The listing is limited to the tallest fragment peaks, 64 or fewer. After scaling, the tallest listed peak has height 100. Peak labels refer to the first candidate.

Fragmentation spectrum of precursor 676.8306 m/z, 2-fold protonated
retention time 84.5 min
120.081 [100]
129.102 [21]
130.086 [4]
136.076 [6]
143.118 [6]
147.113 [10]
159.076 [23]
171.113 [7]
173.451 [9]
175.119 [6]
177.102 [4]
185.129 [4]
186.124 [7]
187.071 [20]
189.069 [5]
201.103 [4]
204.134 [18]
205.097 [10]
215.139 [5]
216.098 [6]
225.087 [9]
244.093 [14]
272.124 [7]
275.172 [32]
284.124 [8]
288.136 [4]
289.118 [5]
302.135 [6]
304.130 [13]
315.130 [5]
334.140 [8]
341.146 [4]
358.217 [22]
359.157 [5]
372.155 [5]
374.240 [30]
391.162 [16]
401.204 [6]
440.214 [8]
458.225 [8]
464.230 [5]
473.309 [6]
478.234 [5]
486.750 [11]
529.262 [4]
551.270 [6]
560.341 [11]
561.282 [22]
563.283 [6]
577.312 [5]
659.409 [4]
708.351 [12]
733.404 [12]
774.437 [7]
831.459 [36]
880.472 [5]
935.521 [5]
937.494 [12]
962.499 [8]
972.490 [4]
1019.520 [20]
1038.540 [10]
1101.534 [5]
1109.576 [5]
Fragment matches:
Imm-F 120.081
y1-H2O 129.102
y1-NH3 130.086
int(VA-CO) 143.118
y1 147.113
a2 159.076
int(VA) 171.113
int(FG-CO) 177.102
y2-H2O 186.124
b2 187.071
int(GM) 189.069
y2 204.134
int(FG) 205.097
int(GVD) 272.124
y3 275.172
int(VDS-H2O) 284.124
int(MGV) 288.136
int(VDS) 302.135
b3 334.140
int(GVDS) 359.157
y4 374.240
b4 391.162
int(VDSV) 401.204
y5 473.309
y6 560.341
y8 774.437
y9 831.459
y10 962.499
y11 1019.520
Call: DAFGMGVDSVVAGK
ID confidence: 98%
Mods: none
Monoisotopic mass: 1351.6442 Da
Precursor mass error: +1.8 ppm
Explained intensity: 62%
Bond coverage: 11 of 13
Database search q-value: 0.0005
Protein's organism: Fusobacterium nucleatum

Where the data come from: The sample originates from Fusobacterium nucleatum subsp. nucleatum ATCC 23726. Recorded for this sample: strain: ATCC 23726; material: cells; genome: NZ_CP028109.1. Protease: trypsin. Data were collected with HCD fragmentation on Orbitrap Fusion.